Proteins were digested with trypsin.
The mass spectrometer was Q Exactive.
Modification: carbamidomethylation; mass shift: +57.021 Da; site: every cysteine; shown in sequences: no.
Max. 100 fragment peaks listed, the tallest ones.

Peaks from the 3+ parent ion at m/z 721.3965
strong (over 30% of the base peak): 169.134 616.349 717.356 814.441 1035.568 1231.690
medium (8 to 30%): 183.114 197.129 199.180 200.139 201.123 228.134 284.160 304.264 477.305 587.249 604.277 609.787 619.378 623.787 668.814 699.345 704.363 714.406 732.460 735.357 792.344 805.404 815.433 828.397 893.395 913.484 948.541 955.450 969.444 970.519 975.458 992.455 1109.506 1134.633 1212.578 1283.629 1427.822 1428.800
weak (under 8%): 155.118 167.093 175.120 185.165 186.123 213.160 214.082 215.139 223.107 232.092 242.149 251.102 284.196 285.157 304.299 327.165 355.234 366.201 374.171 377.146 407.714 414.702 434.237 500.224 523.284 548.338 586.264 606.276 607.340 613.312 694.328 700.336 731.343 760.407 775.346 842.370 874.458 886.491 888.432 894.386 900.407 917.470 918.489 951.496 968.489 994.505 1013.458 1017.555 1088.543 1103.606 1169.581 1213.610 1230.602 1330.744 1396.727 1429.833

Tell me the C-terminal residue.
That is lysine (K).

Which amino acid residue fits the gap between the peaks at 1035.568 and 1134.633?
Between the peaks lies a gap of 99.065, matching valine (V), for which the residue mass is 99.068.

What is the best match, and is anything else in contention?
QVYSGSLPVPVSSELAATTKK
Probability: 99%

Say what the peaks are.
  477.305 y_4+
  548.338 y_5+
  619.378 y_6+
  732.460 y_7+
  948.541 y_9+
  1035.568 y_10+
  1134.633 y_11+
  1231.690 y_12+
  616.349 y_12++
  1330.744 y_13+
  1427.822 y_14+
  714.406 y_14++
  886.491 y_18++
  1017.555 y_20++
  228.134 b_2+
  735.357 b_7+
  607.340 y_12-H2O++
  374.171 b_3-NH3+
  604.277 b_6-H2O+
  717.356 b_7-H2O+
  913.484 b_9-H2O+
  200.139 a_2+
  214.082 int(SGS-H2O)
  232.092 int(SGS)
  284.160 int(PVS)